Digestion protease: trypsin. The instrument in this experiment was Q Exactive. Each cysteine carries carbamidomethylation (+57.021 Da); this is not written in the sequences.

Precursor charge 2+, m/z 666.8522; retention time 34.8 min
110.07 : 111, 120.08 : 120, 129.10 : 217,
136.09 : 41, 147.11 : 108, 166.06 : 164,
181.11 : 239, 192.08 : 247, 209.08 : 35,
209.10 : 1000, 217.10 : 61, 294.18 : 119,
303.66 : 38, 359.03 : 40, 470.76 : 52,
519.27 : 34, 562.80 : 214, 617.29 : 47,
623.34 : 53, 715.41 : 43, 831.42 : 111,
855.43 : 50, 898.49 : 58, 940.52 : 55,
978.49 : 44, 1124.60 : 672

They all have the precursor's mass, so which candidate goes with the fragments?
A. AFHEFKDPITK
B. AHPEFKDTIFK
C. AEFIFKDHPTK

The answer is B. In terms of matched b and y ions, the counts are 1 for A, 7 for B and 1 for C.

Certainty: 99%
Explained peaks:
  209.10 b2
  1124.60 y9
  181.11 a2
  129.10 y1-H2O
  562.80 y9++
  120.08 imm(F)
  294.18 y2
  110.07 imm(H)
  147.11 y1
  898.49 y7
  623.34 y5
  617.29 PEFKD internal
  303.66 y5-NH3++